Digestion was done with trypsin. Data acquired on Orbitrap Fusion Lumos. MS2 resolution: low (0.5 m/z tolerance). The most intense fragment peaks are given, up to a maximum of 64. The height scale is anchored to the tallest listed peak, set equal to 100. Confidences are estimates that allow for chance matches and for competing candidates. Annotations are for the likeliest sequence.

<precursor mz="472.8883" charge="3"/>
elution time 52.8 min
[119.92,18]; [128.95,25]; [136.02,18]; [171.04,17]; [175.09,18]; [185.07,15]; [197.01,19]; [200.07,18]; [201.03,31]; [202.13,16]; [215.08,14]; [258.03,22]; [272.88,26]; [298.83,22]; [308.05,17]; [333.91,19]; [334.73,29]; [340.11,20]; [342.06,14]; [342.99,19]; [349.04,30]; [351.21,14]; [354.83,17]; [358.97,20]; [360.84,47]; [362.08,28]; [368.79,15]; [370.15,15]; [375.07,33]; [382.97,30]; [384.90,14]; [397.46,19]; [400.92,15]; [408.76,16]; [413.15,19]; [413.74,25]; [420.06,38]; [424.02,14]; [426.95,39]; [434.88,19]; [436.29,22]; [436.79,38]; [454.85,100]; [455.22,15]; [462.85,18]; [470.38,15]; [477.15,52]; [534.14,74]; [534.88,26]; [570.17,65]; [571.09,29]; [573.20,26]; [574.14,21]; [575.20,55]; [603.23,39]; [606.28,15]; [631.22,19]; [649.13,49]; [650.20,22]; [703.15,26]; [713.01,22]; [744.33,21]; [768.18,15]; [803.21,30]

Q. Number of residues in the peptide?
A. Its length is 14 residues.

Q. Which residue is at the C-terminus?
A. R, arginine.

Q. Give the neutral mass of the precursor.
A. 1415.643 Da, where the mass equals 3 times (m/z − 1.00728).

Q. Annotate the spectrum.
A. 349.04 = y3 +SSR, 420.06 = y4 +A, 477.15 = y5 +G, 534.14 = y6 +G, 649.13 = y7 +D, 342.06 = b3 +FGH, 570.17 = b5 +ID, 768.18 = b7 +PT, 534.88 = b11^2, 175.09 = y1 or y3^2, 424.02 = y9^2 or y13^3, 119.92 = immonium F, 571.09 = b5 M+1, 650.20 = y7 M+1

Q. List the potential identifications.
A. FGHIDPTDGGASSR [near certain]